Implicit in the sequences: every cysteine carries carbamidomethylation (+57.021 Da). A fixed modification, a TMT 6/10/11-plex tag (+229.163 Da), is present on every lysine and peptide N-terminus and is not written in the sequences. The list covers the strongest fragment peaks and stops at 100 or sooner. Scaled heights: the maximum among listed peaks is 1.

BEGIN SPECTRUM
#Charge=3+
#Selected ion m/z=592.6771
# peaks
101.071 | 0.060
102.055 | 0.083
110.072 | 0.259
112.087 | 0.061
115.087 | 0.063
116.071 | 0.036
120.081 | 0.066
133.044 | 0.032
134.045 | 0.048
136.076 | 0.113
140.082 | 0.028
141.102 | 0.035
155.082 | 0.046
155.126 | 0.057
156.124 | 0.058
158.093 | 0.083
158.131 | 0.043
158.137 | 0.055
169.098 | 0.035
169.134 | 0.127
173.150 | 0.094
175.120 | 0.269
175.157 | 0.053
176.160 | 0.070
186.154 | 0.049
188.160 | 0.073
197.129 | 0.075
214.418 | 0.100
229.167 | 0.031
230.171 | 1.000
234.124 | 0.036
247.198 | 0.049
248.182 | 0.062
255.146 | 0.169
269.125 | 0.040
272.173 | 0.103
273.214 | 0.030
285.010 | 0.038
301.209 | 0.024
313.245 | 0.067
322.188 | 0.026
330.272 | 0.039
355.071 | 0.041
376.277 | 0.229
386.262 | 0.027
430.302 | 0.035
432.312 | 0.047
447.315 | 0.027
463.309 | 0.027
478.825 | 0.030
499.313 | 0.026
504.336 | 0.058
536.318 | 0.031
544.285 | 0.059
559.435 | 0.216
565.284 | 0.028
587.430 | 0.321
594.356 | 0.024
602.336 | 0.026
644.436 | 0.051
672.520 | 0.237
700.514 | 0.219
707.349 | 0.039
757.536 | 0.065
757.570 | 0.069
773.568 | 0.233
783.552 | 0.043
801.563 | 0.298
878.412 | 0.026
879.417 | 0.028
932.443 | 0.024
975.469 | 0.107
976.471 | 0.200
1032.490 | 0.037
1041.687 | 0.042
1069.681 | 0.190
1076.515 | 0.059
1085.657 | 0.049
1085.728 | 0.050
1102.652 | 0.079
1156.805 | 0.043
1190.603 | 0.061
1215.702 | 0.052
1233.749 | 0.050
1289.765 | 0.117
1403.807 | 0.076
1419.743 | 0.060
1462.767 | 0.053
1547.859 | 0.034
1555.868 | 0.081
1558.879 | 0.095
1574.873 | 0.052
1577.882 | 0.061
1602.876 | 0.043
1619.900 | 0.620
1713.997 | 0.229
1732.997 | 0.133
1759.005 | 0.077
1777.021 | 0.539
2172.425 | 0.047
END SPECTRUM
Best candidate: KITPGNYGNTPR
Reliability: 0.99
PTMs: only the fixed ones
Theoretical neutral mass: 1775.0096 Da
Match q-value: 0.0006
Protein match: Terminal uridylyltransferase 7 (TUT7, Q5VYS8)
Position in protein: 55-66
Organism: Homo sapiens
Residues the ladder does not order: G5-N6
Peak identities: 112.09 (imm(R-NH3)); 136.08 (imm(Y)); 158.09 (y1-NH3); 175.12 (y1); 230.17 (cleaved tag); 255.15 (y2-NH3); 269.13 (internal PGN); 272.17 (y2); 544.29 (y5); 559.44 (a1); 587.43 (b1); 672.52 (a2); 700.51 (b2); 707.35 (y6); 773.57 (a3); 783.55 (b3-H2O); 801.56 (b3); 878.41 (y8); 879.42 (y8 13C); 975.47 (y9); 1041.69 (a6); 1069.68 (b6); 1076.52 (y10); 1289.77 (b8); 1403.81 (b9)

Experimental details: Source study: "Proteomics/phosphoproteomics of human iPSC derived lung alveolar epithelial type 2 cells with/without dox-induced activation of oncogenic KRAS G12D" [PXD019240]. The sample was sourced from Homo sapiens. Conditions of this sample: strain: iPSC line with NKX2-1 GFP and SFTPC tdTomato reporters; material: iPSC-derived alveolar epithelial type 2 cells; genotype: doxycycline-inducible KRAS G12D in AAVS1; extract: whole proteome; tmt mix: doxycycline vs vehicle. The enzyme used for digestion was trypsin. The experiment used Q Exactive HF-X as its mass spectrometer. Fragments with a clear isotope pattern were recalculated as singly charged ions.